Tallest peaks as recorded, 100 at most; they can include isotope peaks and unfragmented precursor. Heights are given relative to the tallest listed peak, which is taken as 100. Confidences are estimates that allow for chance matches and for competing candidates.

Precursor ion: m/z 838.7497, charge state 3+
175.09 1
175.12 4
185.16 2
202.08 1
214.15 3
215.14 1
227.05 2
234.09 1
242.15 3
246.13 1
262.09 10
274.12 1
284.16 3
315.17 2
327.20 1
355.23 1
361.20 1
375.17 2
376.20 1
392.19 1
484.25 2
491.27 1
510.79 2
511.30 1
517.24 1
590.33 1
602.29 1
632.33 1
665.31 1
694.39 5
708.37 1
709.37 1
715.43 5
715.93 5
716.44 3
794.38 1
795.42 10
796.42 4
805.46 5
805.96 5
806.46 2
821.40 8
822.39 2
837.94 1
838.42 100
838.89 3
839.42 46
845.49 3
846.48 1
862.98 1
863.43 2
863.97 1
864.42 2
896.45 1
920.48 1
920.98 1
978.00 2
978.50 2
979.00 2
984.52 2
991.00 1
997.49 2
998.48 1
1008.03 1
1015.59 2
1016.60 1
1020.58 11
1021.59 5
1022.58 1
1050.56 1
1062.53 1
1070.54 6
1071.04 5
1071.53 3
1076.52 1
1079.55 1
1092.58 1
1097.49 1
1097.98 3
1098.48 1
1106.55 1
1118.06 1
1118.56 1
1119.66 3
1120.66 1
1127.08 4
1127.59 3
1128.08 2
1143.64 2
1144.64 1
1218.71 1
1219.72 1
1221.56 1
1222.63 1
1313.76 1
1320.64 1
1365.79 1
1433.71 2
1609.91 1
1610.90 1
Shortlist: {"TC[Carbamidomethyl]LGQDDDPFFVVPTKPLPPDR": "99%"}
Modified residues: carbamidomethylation on C2
Molecular formula: C113H172N28O35S
Bond coverage: 13 of 21
Observed mass: 2513.227 Da
Termini: one end was not made by the enzyme
Order taken from the database: T1-C2, G4-Q5, P9-F10, P14-K16, P17-L18, P19-D21
Assignments: {"175.12": "y1", "484.25": "y4", "694.39": "y6", "1020.58": "y9", "510.79": "y9(2+)", "1119.66": "y10", "1218.71": "y11", "1365.79": "y12", "1609.91": "y14", "805.46": "y14(2+)", "862.98": "y15(2+)", "920.48": "y16(2+)", "978.00": "y17(2+)", "1070.54": "y19(2+)", "1127.08": "y20(2+)", "262.09": "b2", "375.17": "b3", "1118.06": "y20-18(2+)", "234.09": "a2", "327.20": "internal-PTK", "392.19": "internal-PFF", "590.33": "internal-PFFVV", "511.30": "y9(2+) 13C", "805.96": "y14(2+) 13C", "806.46": "y14(2+) 13C2", "920.98": "y16(2+) 13C", "978.50": "y17(2+) 13C", "979.00": "y17(2+) 13C2", "1021.59": "y9 13C", "1071.04": "y19(2+) 13C", "1071.53": "y19(2+) 13C2", "1118.56": "y20-18(2+) 13C", "1120.66": "y10 13C", "1127.59": "y20(2+) 13C", "1219.72": "y11 13C", "1610.90": "y14 13C"}

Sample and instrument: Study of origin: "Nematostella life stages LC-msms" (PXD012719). Taxonomy: Nematostella vectensis. Digestion enzyme: trypsin. The peptide ions were fragmented by HCD; the mass spectrometer was Q Exactive.